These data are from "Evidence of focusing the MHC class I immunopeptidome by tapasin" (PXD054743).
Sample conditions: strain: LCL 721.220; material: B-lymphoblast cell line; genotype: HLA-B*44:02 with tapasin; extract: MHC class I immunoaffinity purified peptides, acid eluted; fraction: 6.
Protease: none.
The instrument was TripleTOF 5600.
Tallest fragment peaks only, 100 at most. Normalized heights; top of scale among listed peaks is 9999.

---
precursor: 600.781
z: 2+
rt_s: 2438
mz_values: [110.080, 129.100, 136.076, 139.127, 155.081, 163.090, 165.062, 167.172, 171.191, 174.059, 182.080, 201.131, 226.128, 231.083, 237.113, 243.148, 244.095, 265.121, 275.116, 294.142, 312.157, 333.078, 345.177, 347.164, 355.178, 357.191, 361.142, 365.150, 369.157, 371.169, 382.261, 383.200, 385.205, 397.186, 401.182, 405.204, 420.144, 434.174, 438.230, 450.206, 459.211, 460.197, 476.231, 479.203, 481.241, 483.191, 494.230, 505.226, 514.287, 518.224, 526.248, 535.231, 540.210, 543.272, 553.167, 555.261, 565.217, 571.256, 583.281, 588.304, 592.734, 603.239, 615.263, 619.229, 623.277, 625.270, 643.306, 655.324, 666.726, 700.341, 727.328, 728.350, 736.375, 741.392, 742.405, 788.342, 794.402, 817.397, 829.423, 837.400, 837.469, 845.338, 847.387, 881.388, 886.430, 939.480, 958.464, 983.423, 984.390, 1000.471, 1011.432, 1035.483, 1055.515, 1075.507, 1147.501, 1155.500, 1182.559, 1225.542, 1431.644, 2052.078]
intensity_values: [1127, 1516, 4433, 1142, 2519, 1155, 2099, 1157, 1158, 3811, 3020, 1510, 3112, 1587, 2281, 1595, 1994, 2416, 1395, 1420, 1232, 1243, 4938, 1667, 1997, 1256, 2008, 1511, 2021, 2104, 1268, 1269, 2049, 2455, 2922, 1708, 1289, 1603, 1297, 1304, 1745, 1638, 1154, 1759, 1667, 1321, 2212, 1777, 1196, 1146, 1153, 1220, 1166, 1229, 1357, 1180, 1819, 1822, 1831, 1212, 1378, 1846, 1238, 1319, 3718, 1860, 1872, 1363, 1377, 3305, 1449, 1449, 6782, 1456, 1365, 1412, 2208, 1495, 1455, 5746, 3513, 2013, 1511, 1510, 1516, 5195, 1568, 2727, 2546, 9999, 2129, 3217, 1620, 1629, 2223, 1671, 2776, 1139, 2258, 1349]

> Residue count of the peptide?
It has 10 residues.

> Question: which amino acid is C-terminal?
F, that is, phenylalanine.

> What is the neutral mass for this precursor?
Evaluating 2 × (m/z − 1.00728) gives 1199.547 Da.

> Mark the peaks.
y4 at 494.230, y5 at 623.277, y6 at 736.375, y7 at 837.400, y8 at 1000.471, b9 at 1035.483, y4-H2O at 476.231, Imm-Y at 136.076

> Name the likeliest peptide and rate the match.
AEYTLERGDF
Conf.: near certain, 99%

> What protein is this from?
Histone-lysine N-methyltransferase, H3 lysine-79 specific (DOT1L, Q8TEK3), residues 214 to 223.

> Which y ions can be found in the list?
y4, y5, y6, y7 and y8.

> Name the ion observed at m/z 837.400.
The peak at m/z 837.400 belongs to y7, i.e. the last 7 residues (TLERGDF), charge 1+.

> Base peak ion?
At m/z 1000.471 the ion is y8, which denotes the last 8 residues (YTLERGDF), charge 1+.